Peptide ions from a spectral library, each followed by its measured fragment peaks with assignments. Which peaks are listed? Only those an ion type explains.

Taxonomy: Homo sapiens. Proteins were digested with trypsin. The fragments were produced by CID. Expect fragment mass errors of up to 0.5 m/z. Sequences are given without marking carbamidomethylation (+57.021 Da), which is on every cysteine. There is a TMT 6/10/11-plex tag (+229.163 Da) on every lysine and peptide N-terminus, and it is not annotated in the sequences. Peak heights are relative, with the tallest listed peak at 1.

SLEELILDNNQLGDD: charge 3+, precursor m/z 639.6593
249.19 [0.04] y2,
288.15 [0.04] y3-18,
306.17 [0.07] y3,
419.25 [0.09] y4,
457.78 [0.31] b6^2,
514.47 [0.30] b7^2,
685.98 [0.05] b10^2,
688.37 [0.05] b4,
750.12 [0.36] b11^2,
757.32 [0.09] y7-18,
775.38 [0.04] y7,
797.66 [0.09] b12-18^2,
801.46 [0.15] b5,
802.46 [0.06] b5+i,
806.63 [1.00] b12^2,
835.09 [0.25] b13^2,
890.33 [0.14] y8,
891.33 [0.04] y8+i,
892.69 [0.30] b14^2,
914.49 [0.22] b6,
915.55 [0.08] b6+i,
1003.43 [0.07] y9,
1004.39 [0.04] y9+i,
1027.60 [0.09] b7,
1028.67 [0.04] b7+i,
1142.71 [0.03] b8
Match confidence: near certain